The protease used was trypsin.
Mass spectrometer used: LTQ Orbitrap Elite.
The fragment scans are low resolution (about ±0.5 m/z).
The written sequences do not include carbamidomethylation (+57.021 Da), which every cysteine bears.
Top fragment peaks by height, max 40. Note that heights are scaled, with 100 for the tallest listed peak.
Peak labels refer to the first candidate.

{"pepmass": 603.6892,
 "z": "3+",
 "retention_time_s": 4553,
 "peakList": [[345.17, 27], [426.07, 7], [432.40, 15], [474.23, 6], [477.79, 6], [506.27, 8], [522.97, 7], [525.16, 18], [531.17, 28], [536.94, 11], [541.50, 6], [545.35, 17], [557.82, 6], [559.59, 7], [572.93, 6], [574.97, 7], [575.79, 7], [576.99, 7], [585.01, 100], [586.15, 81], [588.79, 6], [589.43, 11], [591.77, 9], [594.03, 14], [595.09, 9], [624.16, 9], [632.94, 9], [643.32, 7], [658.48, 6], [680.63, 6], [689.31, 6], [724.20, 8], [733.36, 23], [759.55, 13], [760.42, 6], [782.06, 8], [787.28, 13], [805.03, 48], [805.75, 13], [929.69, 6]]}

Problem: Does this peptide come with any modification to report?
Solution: No, none to report.

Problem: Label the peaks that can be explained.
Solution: {"345.17": "y3", "426.07": "b4", "525.16": "b5", "545.35": "y5", "632.94": "b13++", "658.48": "y6", "689.31": "b14++", "724.20": "b15-H2O++", "733.36": "b15++", "759.55": "y7", "760.42": "y7 isotope", "805.03": "y16++", "929.69": "y9"}

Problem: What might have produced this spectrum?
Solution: SIPQVANGLGITILSTPK (confidence 0.99)

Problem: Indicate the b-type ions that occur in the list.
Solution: b4, b5, b13, b14 and b15.

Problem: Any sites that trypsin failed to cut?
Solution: The peptide contains none.